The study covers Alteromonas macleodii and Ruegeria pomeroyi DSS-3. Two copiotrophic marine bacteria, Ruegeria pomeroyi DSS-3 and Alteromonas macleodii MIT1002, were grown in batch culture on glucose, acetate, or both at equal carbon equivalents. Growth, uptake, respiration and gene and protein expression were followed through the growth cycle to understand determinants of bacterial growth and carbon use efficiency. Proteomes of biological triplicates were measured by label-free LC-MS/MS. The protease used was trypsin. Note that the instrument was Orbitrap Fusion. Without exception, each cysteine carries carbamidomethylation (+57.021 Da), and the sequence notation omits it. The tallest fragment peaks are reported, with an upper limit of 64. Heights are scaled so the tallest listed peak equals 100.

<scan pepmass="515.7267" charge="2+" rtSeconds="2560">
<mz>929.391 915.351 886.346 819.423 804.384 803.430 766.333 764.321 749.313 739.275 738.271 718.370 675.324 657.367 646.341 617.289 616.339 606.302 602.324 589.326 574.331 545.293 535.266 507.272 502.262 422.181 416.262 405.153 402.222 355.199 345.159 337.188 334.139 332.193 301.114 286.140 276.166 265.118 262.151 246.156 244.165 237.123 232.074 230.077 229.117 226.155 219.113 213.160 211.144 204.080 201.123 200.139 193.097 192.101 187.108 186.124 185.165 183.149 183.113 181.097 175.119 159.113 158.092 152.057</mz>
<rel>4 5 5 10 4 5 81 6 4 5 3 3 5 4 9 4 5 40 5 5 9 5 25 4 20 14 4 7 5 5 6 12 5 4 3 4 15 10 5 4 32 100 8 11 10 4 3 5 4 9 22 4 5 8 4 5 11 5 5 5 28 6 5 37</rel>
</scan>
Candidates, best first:
  TYCALCSR [near certain]
PTMs: only the fixed ones
Calculated mass: 1029.4372 Da
Precursor mass error: +1.6 ppm
Intensity explained: 49%
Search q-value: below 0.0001
Protein match: tRNA-cytidine(32) 2-sulfurtransferase (ttcA, Q5LW09)
Location: 131-138
Species: Ruegeria pomeroyi
Measured neutral mass: 1029.439 Da
Order not fixed by the main ion series: none
Assigned peaks: 237.123 is a2 | 766.333 is y6 | 606.302 is y5 | 175.119 is y1 | 535.266 is y4 | 422.181 is y3 | 265.118 is b2 | 204.080 is int CA-CO | 232.074 is int CA | 405.153 is y3-NH3 | 345.159 is int CAL | 262.151 is y2 | 158.092 is y1-NH3 | 749.313 is y6-NH3 | 929.391 is y7